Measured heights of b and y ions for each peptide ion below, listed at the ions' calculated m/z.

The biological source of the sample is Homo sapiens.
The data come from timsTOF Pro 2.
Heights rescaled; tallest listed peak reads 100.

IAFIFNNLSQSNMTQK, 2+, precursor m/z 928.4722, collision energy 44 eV
332.197 49 b3
376.219 69 y3
445.281 41 b4
507.260 42 y4
592.349 33 b5
621.302 53 y5
706.392 72 b6
708.334 52 y6
820.435 48 b7
836.393 59 y7
923.425 100 y8
933.519 38 b8
1020.551 41 b9
1036.509 42 y9
1148.610 44 b10
1150.552 38 y10
1235.642 31 b11
1264.595 61 y11
1349.685 26 b12
1411.663 47 y12
1524.748 20 y13

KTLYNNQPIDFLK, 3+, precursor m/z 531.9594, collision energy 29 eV
260.197 65 y2
343.234 62 b3
366.718 100 y6++
506.297 38 b4
522.292 37 y4
620.340 95 b5
635.376 43 y5
682.864 98 y11++
732.429 48 y6
734.383 67 b6
860.488 58 y7
862.442 42 b7
1187.605 34 b10

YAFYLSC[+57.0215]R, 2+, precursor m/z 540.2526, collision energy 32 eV
335.150 13 y2
382.176 7 b3
422.182 23 y3
535.266 11 y4
545.239 15 b4
698.329 100 y5
845.397 26 y6
916.435 21 y7

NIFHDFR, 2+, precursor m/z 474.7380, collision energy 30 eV
322.187 75 y2
437.214 79 y3
512.262 28 b4
574.273 100 y4
721.342 57 y5

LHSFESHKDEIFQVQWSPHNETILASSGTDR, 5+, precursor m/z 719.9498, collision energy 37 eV
251.150 44 b2
338.182 22 b3
391.194 24 y3
448.215 88 y4
535.247 53 y5
541.257 22 b9++
575.291 29 y11++
605.778 49 b10++
614.293 19 b5
622.279 100 y6
662.320 34 b11++
693.316 40 y7
700.842 26 y13++
701.325 24 b6
735.854 56 b12++
749.368 50 y14++
792.884 22 y15++
799.884 53 b13++
806.400 29 y8
838.384 23 b7
849.418 47 b14++
885.924 22 y16++
913.447 26 b15++
919.484 14 y9
949.953 20 y17++
999.487 21 y18++
1006.487 27 b16++
1020.532 5 y10
1050.003 13 b17++
1081.506 21 b9
1149.575 14 y11
1193.593 15 y21++
1210.549 23 b10
1258.114 17 y22++
1323.633 12 b11
1339.125 23 b22++
1470.701 7 b12
1584.761 3 y15

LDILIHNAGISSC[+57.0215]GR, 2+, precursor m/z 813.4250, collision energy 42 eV
455.286 65 b4
568.370 90 b5
736.341 88 y7
921.421 78 y9
1058.480 100 y10

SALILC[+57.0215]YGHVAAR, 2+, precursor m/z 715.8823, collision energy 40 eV
272.160 91 b3
385.245 67 b4
416.262 20 y4
553.320 58 y5
610.342 46 y6
773.405 100 y7
933.436 93 y8
1046.520 64 y9
1159.604 78 y10

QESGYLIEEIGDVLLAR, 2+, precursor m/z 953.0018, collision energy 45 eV
359.240 46 y3
402.162 64 b4
472.324 64 y4
565.225 25 b5
571.393 48 y5
678.309 100 b6
686.420 37 y6
743.441 54 y7
791.393 43 b7
856.525 39 y8
920.436 39 b8
985.568 7 y9
1049.479 30 b9
1114.610 97 y10
1162.563 33 b10
1227.694 41 y11
1340.778 24 y12
1503.842 14 y13

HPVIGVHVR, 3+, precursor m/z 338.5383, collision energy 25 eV
206.127 36 y3++
235.119 21 b2
274.187 31 y2
334.187 37 b3
411.246 30 y3
447.271 15 b4
504.293 15 b5
510.315 32 y4
567.336 100 y5
603.361 22 b6
680.420 60 y6
779.489 37 y7